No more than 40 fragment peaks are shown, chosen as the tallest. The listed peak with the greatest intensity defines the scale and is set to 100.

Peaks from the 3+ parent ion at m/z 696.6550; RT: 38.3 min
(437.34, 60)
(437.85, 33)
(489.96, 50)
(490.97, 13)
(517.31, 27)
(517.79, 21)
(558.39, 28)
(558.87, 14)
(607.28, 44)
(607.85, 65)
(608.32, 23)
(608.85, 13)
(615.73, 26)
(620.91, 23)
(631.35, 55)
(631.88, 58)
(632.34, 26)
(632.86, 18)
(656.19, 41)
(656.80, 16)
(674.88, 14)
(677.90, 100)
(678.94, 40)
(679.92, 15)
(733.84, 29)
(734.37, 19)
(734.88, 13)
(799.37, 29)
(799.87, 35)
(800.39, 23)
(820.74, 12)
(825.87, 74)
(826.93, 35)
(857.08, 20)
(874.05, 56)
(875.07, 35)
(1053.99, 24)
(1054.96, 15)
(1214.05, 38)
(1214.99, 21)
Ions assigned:
- y6^2, 437.34
- y2, 489.96
- y2 iso1, 490.97
- y7^2, 517.31
- b10^2, 607.85
- y3, 620.91
- y9^2, 631.88
- b11^2, 656.19
- y4, 677.90
- y4 iso1, 678.94
- b13^2, 733.84
- b14^2, 799.87
- b7, 825.87
- b7 iso1, 826.93
- y6-17 or b15^2, 857.08
- y6, 874.05
- y6 iso1, 875.07
- b9, 1053.99
- b9 iso1, 1054.96
- b10, 1214.05
- b10 iso1, 1214.99
Top hit: HSQTDQEPMC[Carbamidomethyl]PVGMNK[TMT6plex]
Chance of being right: 0.99
Not ruled out: none close
PTMs: carbamidomethylation on C10 and a TMT 6/10/11-plex tag on K16
Error: -0.3 ppm
Cleavages seen: 7 of 15
Protein: Collagen alpha-2(IV) chain (COL4A2, P08572)
Location: 1495-1510
Observed mass: 2086.943 Da

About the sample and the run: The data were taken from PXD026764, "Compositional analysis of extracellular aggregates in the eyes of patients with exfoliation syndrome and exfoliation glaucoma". Sample from Homo sapiens. Conditions of this sample: material: lens capsule; fraction: 21% acetonitrile elution step. Digestion protease: trypsin. Measured on Orbitrap Fusion (CID). The fragment scans are low resolution (about ±0.5 m/z).